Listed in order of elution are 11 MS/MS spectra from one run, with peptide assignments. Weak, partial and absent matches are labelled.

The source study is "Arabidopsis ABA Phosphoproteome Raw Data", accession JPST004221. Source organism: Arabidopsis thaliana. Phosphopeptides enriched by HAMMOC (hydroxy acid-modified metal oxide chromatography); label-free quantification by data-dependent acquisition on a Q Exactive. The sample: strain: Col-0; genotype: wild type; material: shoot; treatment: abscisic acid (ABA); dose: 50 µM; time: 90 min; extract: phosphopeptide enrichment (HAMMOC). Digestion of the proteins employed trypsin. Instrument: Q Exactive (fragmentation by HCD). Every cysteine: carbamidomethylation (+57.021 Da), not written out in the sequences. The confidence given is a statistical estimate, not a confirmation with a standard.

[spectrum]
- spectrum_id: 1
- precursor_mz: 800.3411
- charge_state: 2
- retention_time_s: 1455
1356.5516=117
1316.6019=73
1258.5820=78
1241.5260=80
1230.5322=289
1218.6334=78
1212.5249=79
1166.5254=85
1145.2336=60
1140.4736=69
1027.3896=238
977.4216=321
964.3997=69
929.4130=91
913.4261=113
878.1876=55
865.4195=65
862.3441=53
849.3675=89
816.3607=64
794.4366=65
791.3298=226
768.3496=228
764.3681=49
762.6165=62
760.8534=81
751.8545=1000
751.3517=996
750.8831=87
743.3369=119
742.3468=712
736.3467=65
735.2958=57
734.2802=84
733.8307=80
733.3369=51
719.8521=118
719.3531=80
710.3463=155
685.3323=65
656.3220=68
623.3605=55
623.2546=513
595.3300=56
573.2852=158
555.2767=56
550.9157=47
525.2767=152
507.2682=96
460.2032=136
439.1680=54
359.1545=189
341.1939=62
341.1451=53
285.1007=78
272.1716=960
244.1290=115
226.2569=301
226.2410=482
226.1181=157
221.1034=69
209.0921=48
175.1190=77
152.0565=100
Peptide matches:
* DKDTIM(+15.99)EQPSS(+79.97)PR (prob. 99%)
Formula: C61H103N18O28PS | Monoisotopic mass: 1598.6648 Da | Precursor error: +1.8 ppm | Measured neutral mass: 1598.668 Da | Order not shown by the fragments: D1-K2, M6-E7, P9-S10
Fragment matches:
| m/z | ion |
|---|---|
| 175.1190 | y1 |
| 226.1181 | b2-H2O |
| 244.1290 | b2 |
| 272.1716 | y2 |
| 341.1451 | b3-H2O |
| 341.1939 | y3-H3PO4 |
| 359.1545 | b3 |
| 439.1680 | y3 |
| 460.2032 | b4 |
| 525.2767 | y5-H3PO4 |
| 555.2767 | b5-H2O |
| 573.2852 | b5 |
| 623.2546 | y5 |
| 656.3220 | b6-CH4SO |
| 734.2802 | y6-NH3 |
| 751.3517 | p-H3PO4^2 |
| 751.8545 | p-H3PO4^2+i |
| 791.3298 | p-H2O^2 |
| 849.3675 | b7 |
| 862.3441 | y7-H2O |
| 913.4261 | b8-CH4SO |
| 929.4130 | y8-H3PO4 |
| 977.4216 | b8 |
| 1027.3896 | y8 |
| 1140.4736 | y9 |
| 1230.5322 | b11-H3PO4 |
| 1241.5260 | y10 |
| 1258.5820 | y11-H3PO4 |
| 1356.5516 | y11 |

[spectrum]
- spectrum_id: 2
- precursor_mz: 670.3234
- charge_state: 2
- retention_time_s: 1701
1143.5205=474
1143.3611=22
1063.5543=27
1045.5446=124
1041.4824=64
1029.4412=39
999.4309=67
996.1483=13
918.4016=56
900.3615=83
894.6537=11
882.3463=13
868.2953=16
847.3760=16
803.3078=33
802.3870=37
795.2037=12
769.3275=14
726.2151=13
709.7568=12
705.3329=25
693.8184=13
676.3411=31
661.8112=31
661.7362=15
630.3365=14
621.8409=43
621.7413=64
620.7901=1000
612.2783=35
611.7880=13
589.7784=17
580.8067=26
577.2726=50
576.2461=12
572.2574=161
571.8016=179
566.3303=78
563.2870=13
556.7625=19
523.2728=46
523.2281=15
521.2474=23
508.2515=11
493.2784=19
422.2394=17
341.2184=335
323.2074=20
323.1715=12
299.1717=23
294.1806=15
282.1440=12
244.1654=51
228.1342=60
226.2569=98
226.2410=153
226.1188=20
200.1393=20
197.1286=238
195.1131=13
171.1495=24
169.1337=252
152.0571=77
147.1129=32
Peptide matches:
* VPPQANS(+79.97)PQPPK (prob. 99%)
Formula: C56H91N16O20P | Monoisotopic mass: 1338.6333 Da | Precursor error: -0.8 ppm | Measured neutral mass: 1338.632 Da | Order not shown by the fragments: N6-S7, P8-Q9
Fragment matches:
| m/z | ion |
|---|---|
| 147.1129 | y1 |
| 169.1337 | a2 |
| 195.1131 | int(PP) |
| 197.1286 | b2 |
| 226.1188 | int(PQ) |
| 244.1654 | y2 |
| 294.1806 | b3 |
| 323.1715 | int(PPQ) |
| 323.2074 | y3-H2O |
| 341.2184 | y3 |
| 422.2394 | b4 |
| 493.2784 | b5 |
| 508.2515 | int(PPQAN) |
| 523.2728 | y10-H3PO4^2 |
| 566.3303 | y5 |
| 571.8016 | y11-H3PO4^2 |
| 611.7880 | y11-H2O^2 |
| 612.2783 | y11-NH3^2 |
| 620.7901 | y11^2 |
| 661.8112 | p-NH3^2 |
| 676.3411 | b7-H3PO4 |
| 847.3760 | y7 |
| 918.4016 | y8 |
| 999.4309 | b9 |
| 1029.4412 | y9-NH3 |
| 1045.5446 | y10-H3PO4 |
| 1143.5205 | y10 |

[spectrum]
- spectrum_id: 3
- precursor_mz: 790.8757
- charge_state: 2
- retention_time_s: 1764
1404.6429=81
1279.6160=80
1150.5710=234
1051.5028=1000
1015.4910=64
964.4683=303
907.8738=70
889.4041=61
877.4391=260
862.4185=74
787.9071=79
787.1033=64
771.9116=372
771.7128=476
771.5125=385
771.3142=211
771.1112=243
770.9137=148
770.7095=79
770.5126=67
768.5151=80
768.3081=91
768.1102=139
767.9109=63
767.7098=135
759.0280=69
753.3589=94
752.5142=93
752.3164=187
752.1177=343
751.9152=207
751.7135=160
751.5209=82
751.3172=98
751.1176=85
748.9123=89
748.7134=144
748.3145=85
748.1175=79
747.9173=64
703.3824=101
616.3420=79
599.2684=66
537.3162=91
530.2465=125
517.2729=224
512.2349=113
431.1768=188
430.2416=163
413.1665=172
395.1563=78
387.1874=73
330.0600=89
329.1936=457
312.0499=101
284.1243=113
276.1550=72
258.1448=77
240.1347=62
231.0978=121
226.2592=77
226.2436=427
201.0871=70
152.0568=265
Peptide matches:
* EATEEGLISSSQMAK (prob. 60%)
Measured neutral mass: 1579.737 Da
Fragment matches:
| m/z | ion |
|---|---|
| 201.0871 | b2 |
| 284.1243 | b3-H2O |
| 413.1665 | b4-H2O |
| 431.1768 | b4 |
| 1150.5710 | y11 |
| 1279.6160 | y12 |

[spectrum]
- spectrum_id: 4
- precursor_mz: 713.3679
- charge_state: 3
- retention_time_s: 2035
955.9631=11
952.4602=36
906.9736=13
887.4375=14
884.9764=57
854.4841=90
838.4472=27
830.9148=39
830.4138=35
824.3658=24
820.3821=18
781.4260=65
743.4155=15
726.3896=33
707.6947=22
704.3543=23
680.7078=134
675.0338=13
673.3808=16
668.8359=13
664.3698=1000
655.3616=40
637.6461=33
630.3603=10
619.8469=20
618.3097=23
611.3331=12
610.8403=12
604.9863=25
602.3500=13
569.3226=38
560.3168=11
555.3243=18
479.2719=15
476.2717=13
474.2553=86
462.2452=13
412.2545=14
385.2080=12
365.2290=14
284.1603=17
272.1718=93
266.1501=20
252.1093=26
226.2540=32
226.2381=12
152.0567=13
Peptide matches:
* KVHNPVVESSIQPQRS(+79.97)PR (prob. 90%)
Formula: C88H149N30O30P | Monoisotopic mass: 2137.0794 Da | Precursor error: +1.2 ppm | Measured neutral mass: 2137.082 Da | Order not shown by the fragments: K1-V2, P5-Q12, P13-S16, P17-R18
Fragment matches:
| m/z | ion |
|---|---|
| 272.1718 | y2 |
| 365.2290 | b3 |
| 462.2452 | b4-NH3 |
| 479.2719 | b4 |
| 637.6461 | y16^3 |
| 680.7078 | p-H3PO4^3 |
| 707.6947 | p-NH3^3 |
| 781.4260 | y14-H3PO4^2 |
| 820.3821 | y6 |
| 830.4138 | y14^2 |
| 830.9148 | y14^2+i |
| 838.4472 | y15-H3PO4^2 |
| 884.9764 | b16-H3PO4^2 |
| 887.4375 | y15^2 |
| 906.9736 | y16-H3PO4^2 |
| 955.9631 | y16^2 |

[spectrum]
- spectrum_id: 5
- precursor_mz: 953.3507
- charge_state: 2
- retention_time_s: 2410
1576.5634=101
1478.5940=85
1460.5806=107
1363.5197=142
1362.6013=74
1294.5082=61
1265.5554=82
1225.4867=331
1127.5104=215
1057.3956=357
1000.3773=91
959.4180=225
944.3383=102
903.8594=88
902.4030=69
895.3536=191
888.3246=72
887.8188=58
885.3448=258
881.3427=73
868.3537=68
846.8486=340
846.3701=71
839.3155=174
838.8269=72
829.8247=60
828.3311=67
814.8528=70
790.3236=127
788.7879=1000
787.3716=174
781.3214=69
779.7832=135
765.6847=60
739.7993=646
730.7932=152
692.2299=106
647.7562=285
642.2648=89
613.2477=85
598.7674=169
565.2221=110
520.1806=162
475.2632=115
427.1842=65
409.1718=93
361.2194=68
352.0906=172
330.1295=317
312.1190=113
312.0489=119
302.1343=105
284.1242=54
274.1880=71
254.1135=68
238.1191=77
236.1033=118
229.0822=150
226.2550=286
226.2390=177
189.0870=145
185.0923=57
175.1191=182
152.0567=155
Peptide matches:
* (+42.01)-ADTPSS(+79.97)PAGDGGES(+79.97)GGSVR (prob. 98%)
Formula: C68H110N22O38P2 | Monoisotopic mass: 1904.6827 Da | Precursor error: +2.2 ppm | Measured neutral mass: 1904.687 Da | Order not shown by the fragments: A1-D2, S5-S6, P7-A8, G12-E13
Fragment matches:
| m/z | ion |
|---|---|
| 175.1191 | y1 |
| 185.0923 | int(PS) |
| 229.0822 | b2 |
| 274.1880 | y2 |
| 302.1343 | a3 |
| 312.1190 | b3-H2O |
| 330.1295 | b3 |
| 352.0906 | int(PSS(+79.97)) |
| 361.2194 | y3 |
| 409.1718 | b4-H2O |
| 427.1842 | b4 |
| 475.2632 | y5 |
| 520.1806 | int(PSS(+79.97)PA) |
| 613.2477 | y13^2 |
| 642.2648 | y6 |
| 647.7562 | y14-H3PO4^2 |
| 739.7993 | y16-H3PO4^2 |
| 779.7832 | y16-H2O^2 |
| 787.3716 | y9-H3PO4 |
| 788.7879 | y16^2 |
| 790.3236 | y17-H3PO4^2 |
| 828.3311 | y8 |
| 839.3155 | y17^2 |
| 885.3448 | y9 |
| 887.8188 | y18-H2O^2 |
| 888.3246 | b9-H2O |
| 902.4030 | y10-H3PO4 |
| 944.3383 | p-H2O^2 |
| 959.4180 | y11-H3PO4 |
| 1000.3773 | y10 |
| 1057.3956 | y11 |
| 1127.5104 | y13-H3PO4 |
| 1225.4867 | y13 |
| 1294.5082 | y14-H3PO4 |
| 1478.5940 | y16-H3PO4 |
| 1576.5634 | y16 |

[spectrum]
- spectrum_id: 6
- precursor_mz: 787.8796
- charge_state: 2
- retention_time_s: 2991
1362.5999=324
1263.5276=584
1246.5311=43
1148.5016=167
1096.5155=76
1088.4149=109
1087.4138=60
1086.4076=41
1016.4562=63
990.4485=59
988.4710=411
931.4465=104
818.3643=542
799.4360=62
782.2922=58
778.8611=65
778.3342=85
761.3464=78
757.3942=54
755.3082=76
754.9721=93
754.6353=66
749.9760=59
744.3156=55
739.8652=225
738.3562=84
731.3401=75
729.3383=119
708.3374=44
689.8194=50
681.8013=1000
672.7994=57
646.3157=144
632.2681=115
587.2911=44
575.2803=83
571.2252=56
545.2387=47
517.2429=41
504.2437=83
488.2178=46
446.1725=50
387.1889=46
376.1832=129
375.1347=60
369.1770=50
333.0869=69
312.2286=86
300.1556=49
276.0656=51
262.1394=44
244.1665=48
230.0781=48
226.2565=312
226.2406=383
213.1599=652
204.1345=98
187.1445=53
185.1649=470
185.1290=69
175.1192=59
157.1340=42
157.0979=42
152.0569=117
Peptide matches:
* LVVDLT(+79.97)RLWS(+79.97)GR (prob. 90%)
Formula: C64H109N19O23P2 | Monoisotopic mass: 1573.7419 Da | Precursor error: +1.7 ppm | Source protein: Isoform 2 of MDIS1-interacting receptor like kinase 2 (MIK2, Q8VZG8-2) | Measured neutral mass: 1573.745 Da | Order not shown by the fragments: L5-G11
Fragment matches:
| m/z | ion |
|---|---|
| 175.1192 | y1 |
| 185.1649 | a2 |
| 213.1599 | b2 |
| 312.2286 | b3 |
| 632.2681 | y9^2 |
| 672.7994 | y10-H2O^2 |
| 681.8013 | y10^2 |
| 731.3401 | y11^2 |
| 1148.5016 | y8 |
| 1263.5276 | y9 |
| 1362.5999 | y10 |

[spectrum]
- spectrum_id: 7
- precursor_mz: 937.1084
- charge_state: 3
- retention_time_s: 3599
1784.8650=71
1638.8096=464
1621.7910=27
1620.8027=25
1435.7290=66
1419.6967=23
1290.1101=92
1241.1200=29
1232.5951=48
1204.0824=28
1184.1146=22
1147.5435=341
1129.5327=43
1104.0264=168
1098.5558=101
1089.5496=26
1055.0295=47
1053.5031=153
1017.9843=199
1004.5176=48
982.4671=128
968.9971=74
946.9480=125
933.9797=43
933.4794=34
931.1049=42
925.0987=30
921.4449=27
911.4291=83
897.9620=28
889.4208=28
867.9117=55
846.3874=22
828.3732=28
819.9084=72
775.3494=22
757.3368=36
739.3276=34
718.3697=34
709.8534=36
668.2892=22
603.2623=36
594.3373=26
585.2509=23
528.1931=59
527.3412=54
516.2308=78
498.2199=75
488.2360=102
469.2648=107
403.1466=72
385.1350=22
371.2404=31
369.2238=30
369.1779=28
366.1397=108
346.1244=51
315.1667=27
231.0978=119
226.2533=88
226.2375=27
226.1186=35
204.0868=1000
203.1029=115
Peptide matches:
* TEDGLSTAAAASGSTAVQSS(+79.97)PPTDRPVR (prob. 70%)
* TEDGLSTAAAASGSTAVQS(+79.97)SPPTDRPVR (prob. 20%)
Source protein: Choline-phosphate cytidylyltransferase 1 (CCT1, Q9ZV56) | Measured neutral mass: 2808.303 Da
Fragment matches, taking the likeliest candidate:
| m/z | ion |
|---|---|
| 203.1029 | a2 |
| 231.0978 | b2 |
| 315.1667 | int(VQS) |
| 346.1244 | b3 |
| 371.2404 | y3 |
| 385.1350 | b4-H2O |
| 403.1466 | b4 |
| 469.2648 | y8^2 |
| 488.2360 | a5 |
| 498.2199 | b5-H2O |
| 516.2308 | b5 |
| 527.3412 | y4 |
| 585.2509 | b6-H2O |
| 603.2623 | b6 |
| 757.3368 | b8-H2O |
| 775.3494 | b8 |
| 828.3732 | b9-H2O |
| 846.3874 | b9 |
| 867.9117 | y16^2 |
| 897.9620 | y18-H3PO4^2 |
| 911.4291 | y17^2 |
| 931.1049 | p-H2O^3 |
| 933.4794 | y19-H3PO4^2 |
| 933.9797 | y19-H3PO4^2+i |
| 946.9480 | y18^2 |
| 968.9971 | y20-H3PO4^2 |
| 982.4671 | y19^2 |
| 1004.5176 | y21-H3PO4^2 |
| 1017.9843 | y20^2 |
| 1053.5031 | y21^2 |
| 1055.0295 | y22-H3PO4^2 |
| 1098.5558 | y23-H3PO4^2 |
| 1104.0264 | y22^2 |
| 1147.5435 | y23^2 |
| 1204.0824 | y24^2 |
| 1232.5951 | y25^2 |
| 1241.1200 | y26-H3PO4^2 |
| 1290.1101 | y26^2 |

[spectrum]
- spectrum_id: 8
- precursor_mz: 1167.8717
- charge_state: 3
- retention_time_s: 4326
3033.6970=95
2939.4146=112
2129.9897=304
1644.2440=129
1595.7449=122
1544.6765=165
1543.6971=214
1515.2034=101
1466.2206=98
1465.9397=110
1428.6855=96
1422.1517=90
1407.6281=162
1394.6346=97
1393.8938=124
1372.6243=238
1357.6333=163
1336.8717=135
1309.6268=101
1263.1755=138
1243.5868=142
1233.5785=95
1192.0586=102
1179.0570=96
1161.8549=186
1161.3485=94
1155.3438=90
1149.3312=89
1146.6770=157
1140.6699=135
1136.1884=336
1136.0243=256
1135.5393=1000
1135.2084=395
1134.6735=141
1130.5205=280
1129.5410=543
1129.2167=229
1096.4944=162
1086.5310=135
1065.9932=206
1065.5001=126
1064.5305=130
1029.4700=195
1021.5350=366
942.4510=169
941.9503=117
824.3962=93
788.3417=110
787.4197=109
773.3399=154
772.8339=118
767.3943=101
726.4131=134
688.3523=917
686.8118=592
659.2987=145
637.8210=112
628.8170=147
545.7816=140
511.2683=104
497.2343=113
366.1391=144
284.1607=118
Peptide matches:
* ITSDGGQEETTLGESNPLKGDPSS(+79.97)PHVPEESVK (prob. 85%)
Formula: C143H230N39O61P | Monoisotopic mass: 3500.5832 Da | Precursor error: +2.9 ppm | Measured neutral mass: 3500.593 Da | Order not shown by the fragments: I1-T2, S3-Q7, E9-T11, L12-N16, P17-K19, G20-D21, P22-S24, P25-H26, P28-K33
Fragment matches:
| m/z | ion |
|---|---|
| 284.1607 | b3-H2O |
| 511.2683 | y9^2 |
| 545.7816 | y10-H3PO4^2 |
| 637.8210 | y12-H3PO4^2 |
| 659.2987 | b7 |
| 686.8118 | y12^2 |
| 688.3523 | y6 |
| 772.8339 | y14^2 |
| 773.3399 | y14^2+i |
| 787.4197 | y7 |
| 788.3417 | b8 |
| 941.9503 | y17^2 |
| 942.4510 | y17^2+i |
| 1021.5350 | y9 |
| 1065.5001 | b21^2 |
| 1065.9932 | b21^2+i |
| 1086.5310 | y21-H3PO4^2 |
| 1096.4944 | y31^3 |
| 1135.2084 | p-H3PO4^3 |
| 1135.5393 | p-H3PO4^3+i |
| 1161.8549 | p-H2O^3 |
| 1192.0586 | y22^2 |
| 1233.5785 | y23-H2O^2 |
| 1357.6333 | y25^2 |
| 1372.6243 | y12 |
| 1407.6281 | b27^2 |
| 1422.1517 | y26^2 |
| 1544.6765 | y14 |
| 1644.2440 | y31^2 |
| 2129.9897 | b21 |

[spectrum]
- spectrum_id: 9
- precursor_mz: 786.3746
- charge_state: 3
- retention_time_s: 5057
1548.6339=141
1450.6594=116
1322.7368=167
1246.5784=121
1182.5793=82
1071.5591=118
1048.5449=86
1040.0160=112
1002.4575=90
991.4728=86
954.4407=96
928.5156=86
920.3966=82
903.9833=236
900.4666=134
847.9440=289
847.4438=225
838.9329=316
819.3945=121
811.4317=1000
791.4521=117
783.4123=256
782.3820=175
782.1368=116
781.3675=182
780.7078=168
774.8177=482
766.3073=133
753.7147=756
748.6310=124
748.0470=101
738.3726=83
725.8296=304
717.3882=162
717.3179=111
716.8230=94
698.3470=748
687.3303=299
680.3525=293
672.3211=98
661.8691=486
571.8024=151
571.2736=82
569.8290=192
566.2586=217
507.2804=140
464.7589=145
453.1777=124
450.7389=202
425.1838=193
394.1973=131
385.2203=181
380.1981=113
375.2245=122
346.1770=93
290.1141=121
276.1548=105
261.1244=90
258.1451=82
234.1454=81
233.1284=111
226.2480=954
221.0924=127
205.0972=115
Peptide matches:
* YGS(+79.97)YLQNEPSPLHTTTIVEK (prob. 99%)
Formula: C102H158N25O37P | Monoisotopic mass: 2356.0988 Da | Precursor error: +1.3 ppm | Measured neutral mass: 2356.102 Da | Order not shown by the fragments: Y1-G2, S3-Y4, N7-E8, P9-S10, P11-L12, T14-I17, E19-K20
Fragment matches:
| m/z | ion |
|---|---|
| 221.0924 | b2 |
| 258.1451 | y2-H2O |
| 276.1548 | y2 |
| 290.1141 | b3-H3PO4 |
| 375.2245 | y3 |
| 453.1777 | b4-H3PO4 |
| 464.7589 | y8^2 |
| 566.2586 | b5-H3PO4 |
| 569.8290 | y10^2 |
| 661.8691 | y12^2 |
| 717.3882 | y13-H2O^2 |
| 753.7147 | p-H3PO4^3 |
| 780.7078 | p-NH3^3 |
| 783.4123 | y14^2 |
| 791.4521 | y7 |
| 838.9329 | y15-NH3^2 |
| 847.4438 | y15^2 |
| 847.9440 | y15^2+i |
| 903.9833 | y16^2 |
| 928.5156 | y8 |
| 1048.5449 | y19-H3PO4^2 |
| 1322.7368 | y12 |

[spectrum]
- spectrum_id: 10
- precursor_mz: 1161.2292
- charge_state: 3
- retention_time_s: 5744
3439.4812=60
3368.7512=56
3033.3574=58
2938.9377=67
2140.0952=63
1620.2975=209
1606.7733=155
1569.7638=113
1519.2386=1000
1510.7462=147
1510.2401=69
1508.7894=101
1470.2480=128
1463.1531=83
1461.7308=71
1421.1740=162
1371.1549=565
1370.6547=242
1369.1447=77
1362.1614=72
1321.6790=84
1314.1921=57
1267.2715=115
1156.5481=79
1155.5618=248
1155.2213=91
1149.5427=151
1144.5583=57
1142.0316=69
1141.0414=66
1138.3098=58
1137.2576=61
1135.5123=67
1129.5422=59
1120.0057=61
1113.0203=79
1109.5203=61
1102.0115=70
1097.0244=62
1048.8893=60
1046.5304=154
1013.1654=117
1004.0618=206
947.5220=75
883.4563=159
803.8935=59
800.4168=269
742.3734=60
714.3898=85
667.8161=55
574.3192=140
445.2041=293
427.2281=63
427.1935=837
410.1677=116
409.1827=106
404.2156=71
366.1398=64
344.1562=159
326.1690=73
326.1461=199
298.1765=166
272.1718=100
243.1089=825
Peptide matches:
* NQTTPVTPVEAAFSTETTPVTAEKT(+79.97)PEPTQTK (prob. 90%)
Formula: C147H238N37O58P | Monoisotopic mass: 3480.6549 Da | Precursor error: +3.1 ppm | Measured neutral mass: 3480.666 Da | Order not shown by the fragments: N1-Q2, P5-V6, P8-T18, P19-E23, K24-T25, P26-E27, P28-K32
Fragment matches:
| m/z | ion |
|---|---|
| 243.1089 | b2 |
| 298.1765 | int(TPV) |
| 326.1461 | b3-H2O |
| 326.1690 | int(PVE) |
| 344.1562 | b3 |
| 427.1935 | b4-H2O |
| 445.2041 | b4 |
| 574.3192 | y5 |
| 742.3734 | b7 |
| 800.4168 | y7 |
| 803.8935 | y14^2 |
| 883.4563 | y8-H3PO4 |
| 1109.5203 | y9 |
| 1155.2213 | p-H2O^3 |
| 1155.5618 | p-NH3^3 |
| 1370.6547 | y25^2 |
| 1371.1549 | y25^2+i |
| 1421.1740 | y26^2 |
| 1470.2480 | y28-H3PO4^2 |
| 1508.7894 | y14-H3PO4 |
| 1510.2401 | y28-H2O^2 |
| 1510.7462 | y28-H2O^2+i |
| 1519.2386 | y28^2 |
| 1569.7638 | y29^2 |
| 1606.7733 | y14 |
| 1620.2975 | y30^2 |

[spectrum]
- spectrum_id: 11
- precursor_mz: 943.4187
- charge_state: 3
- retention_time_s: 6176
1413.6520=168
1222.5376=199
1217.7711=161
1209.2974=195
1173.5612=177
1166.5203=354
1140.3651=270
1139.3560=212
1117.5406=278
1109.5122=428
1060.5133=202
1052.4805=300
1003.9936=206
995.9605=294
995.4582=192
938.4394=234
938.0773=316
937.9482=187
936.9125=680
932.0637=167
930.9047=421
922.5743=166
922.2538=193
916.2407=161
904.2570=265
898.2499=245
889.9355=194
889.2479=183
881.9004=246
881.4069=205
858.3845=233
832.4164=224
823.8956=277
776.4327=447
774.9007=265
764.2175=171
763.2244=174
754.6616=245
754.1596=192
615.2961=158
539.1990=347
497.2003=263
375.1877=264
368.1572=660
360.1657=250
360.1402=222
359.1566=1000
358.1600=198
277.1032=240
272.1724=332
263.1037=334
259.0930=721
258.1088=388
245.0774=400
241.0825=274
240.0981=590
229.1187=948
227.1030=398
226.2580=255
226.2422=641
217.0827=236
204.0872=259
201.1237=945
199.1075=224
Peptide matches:
* (-17.03)-QQQENNNDLDS(+79.97)FFNSVSRPSSVPR (prob. 20%)
* (-17.03)-QQQENNNDLDSFFNSVSRPSS(+79.97)VPR (prob. 20%)
* (-17.03)-QQQENNNDLDSFFNSVSRPS(+79.97)SVPR (prob. 15%)
* (-17.03)-QQQENNNDLDSFFNS(+79.97)VSRPSSVPR (prob. 15%)
Measured neutral mass: 2827.234 Da
Fragment matches, taking the likeliest candidate:
| m/z | ion |
|---|---|
| 240.0981 | b2 |
| 272.1724 | y2 |
| 368.1572 | b3 |
| 497.2003 | b4 |
| 774.9007 | y14-H3PO4^2 |
| 823.8956 | y14^2 |
| 832.4164 | y15-H3PO4^2 |
| 881.4069 | y15^2 |
| 937.9482 | y16^2 |
| 995.4582 | y17^2 |
| 995.9605 | y17^2+i |
| 1052.4805 | y18^2 |
| 1060.5133 | y19-H3PO4^2 |
| 1109.5122 | y19^2 |
| 1117.5406 | y20-H3PO4^2 |
| 1166.5203 | y20^2 |
| 1222.5376 | y21-NH3^2 |